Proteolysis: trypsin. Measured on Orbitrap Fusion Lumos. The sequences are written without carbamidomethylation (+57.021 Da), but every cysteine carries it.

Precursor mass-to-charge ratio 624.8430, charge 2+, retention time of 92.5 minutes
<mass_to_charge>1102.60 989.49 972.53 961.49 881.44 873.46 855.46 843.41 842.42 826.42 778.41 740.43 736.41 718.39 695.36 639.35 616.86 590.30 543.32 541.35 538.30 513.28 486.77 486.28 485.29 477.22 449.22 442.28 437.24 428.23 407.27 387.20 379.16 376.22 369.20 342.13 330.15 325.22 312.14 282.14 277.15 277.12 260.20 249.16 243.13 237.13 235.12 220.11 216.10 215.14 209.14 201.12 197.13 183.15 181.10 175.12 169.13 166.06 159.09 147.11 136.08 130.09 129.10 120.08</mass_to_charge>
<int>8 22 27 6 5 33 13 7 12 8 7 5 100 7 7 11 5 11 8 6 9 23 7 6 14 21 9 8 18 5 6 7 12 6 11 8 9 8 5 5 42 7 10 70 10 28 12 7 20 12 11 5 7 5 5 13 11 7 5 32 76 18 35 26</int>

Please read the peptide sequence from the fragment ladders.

A neutral mass of 1247.671 Da follows from the precursor at m/z 624.8430 with charge 2+.

y series | from C-terminus | start H2O + H+ (19.018):
y1 147.11: +128.09 = K
y2 260.20: +113.09 = L/I
y3 407.27: +147.07 = F
y4 538.30: +131.03 = M
y5 639.35: +101.05 = T
y6 736.41: +97.06 = P
y7 873.46: +137.05 = H
y8 972.53: +99.07 = V
The gap from the last y ion to the whole peptide (MH+) is 276.15, which corresponds to maybe L/I + Y; order not shown

With a proton (1.007) as the starting point, the b ladder from the N-terminus reads:
b2 277.15: +276.14 = maybe L/I + Y; order not shown
b3 376.22: +99.07 = V
b4 513.28: +137.06 = H
b 842.42: +329.14 = an open gap
b 989.49: +147.07 = F
Last b -> MH+ - H2O (whole peptide): 241.18 = maybe K + L/I; order not shown

Together the steps give [276.14]VHPTMFLK, with each open stretch written as its mass. L stands for leucine or isoleucine, which have the same mass.

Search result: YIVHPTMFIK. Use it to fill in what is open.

276.14 Da is YI, whose residues add up to 276.147.
Whole peptide: calculated 1247.674 Da, measured 1247.671.

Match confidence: 99%
Marked peaks: 147.11 (y1 +K) | 260.20 (y2 +I) | 407.27 (y3 +F) | 538.30 (y4 +M) | 639.35 (y5 +T) | 736.41 (y6 +P) | 873.46 (y7 +H) | 437.24 (y7 2+) | 972.53 (y8 +V) | 486.77 (y8 2+) | 543.32 (y9 2+ +I) | 277.15 (b2 +YI) | 376.22 (b3 +V) | 513.28 (b4 +H) | 842.42 (b7 +PTM) | 989.49 (b8 +F) | 129.10 (y1-H2O) | 130.09 (y1-NH3) | 718.39 (y6-H2O) | 855.46 (y7-H2O) | 428.23 (y7-H2O 2+) | 249.16 (a2) | 485.29 (a4) | 961.49 (a8) | 209.14 (int(VH-CO)) | 235.12 (int(HP)) | 237.13 (int(VH)) | 312.14 (int(PTM-H2O)) | 330.15 (int(PTM)) | 477.22 (int(PTMF)) | 590.30 (int(PTMFI)) | 120.08 (imm(F)) | 136.08 (imm(Y))